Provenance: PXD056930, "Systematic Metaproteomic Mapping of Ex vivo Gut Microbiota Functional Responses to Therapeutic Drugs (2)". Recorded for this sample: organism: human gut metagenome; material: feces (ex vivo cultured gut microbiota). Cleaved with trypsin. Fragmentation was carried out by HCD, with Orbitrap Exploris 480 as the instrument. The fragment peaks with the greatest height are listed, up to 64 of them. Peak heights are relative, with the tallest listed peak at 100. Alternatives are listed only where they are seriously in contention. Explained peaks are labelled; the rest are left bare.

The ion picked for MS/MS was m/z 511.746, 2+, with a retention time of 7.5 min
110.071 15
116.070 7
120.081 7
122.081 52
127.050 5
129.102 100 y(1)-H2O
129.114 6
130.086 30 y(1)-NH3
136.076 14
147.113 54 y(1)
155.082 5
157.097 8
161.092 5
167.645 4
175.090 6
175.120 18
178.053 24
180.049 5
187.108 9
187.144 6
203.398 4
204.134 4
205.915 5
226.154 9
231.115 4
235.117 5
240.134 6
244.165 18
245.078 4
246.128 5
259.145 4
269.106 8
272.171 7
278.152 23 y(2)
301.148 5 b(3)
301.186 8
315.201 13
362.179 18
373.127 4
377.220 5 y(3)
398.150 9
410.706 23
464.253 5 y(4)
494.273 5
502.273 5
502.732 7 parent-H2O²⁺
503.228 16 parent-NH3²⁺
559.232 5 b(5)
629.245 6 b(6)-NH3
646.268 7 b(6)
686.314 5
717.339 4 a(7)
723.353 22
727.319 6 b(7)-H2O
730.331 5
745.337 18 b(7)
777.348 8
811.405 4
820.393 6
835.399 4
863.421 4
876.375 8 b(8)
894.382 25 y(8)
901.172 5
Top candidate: KGDEESVMK [99%]
Modifications: none | Calculated monoisotopic mass: 1021.4750 Da | Matched intensity: 43% | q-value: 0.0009 | Order not fixed by the main ion series: G2-D3